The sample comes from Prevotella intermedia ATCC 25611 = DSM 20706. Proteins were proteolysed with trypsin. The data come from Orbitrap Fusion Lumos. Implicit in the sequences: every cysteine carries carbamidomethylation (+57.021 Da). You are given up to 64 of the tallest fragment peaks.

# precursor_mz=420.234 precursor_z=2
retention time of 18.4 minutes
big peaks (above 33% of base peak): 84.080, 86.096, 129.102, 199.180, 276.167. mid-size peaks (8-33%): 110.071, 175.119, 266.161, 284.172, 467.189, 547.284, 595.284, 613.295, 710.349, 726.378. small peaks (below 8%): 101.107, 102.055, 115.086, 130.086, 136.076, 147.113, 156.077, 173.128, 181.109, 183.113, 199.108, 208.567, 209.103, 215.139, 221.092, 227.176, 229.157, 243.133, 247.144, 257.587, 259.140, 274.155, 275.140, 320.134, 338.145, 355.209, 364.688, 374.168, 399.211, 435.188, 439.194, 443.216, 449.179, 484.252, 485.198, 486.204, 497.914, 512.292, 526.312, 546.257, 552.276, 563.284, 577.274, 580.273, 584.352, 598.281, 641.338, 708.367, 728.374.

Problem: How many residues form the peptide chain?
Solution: 7 residues in total.

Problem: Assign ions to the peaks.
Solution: 86.096 = immonium L/I; 84.080 = immonium K-NH3; 129.102 = y1-H2O+; 199.180 = a2+; 726.378 = y6+; 613.295 = y5+; 110.071 = immonium H; 284.172 = y2+; 595.284 = y5-H2O+; 467.189 = int EEAH; 266.161 = y2-H2O+; 484.252 = y4+; 355.209 = y3+; 227.176 = b2+; 209.103 = int AH; 101.107 = immonium K; 147.113 = y1+; 215.139 = int LE-CO; 130.086 = y1-NH3+; 243.133 = int LE; 338.145 = int EAH; 181.109 = int AH-CO; 708.367 = y6-H2O+; 443.216 = int LEEA; 102.055 = immonium E; 320.134 = int EAH-H2O

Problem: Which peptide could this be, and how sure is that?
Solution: ILEEAHK, near certain

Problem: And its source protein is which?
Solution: Fumarate hydratase class I (CTM58_01140, A0A2M8TSB0), residues 275 to 281; the same sequence is also encoded elsewhere (other genes: 13).

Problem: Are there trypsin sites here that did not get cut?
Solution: No missed cleavages.

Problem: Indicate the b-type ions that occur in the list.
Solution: b2.

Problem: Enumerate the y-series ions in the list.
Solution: y1, y2, y3, y4, y5 and y6.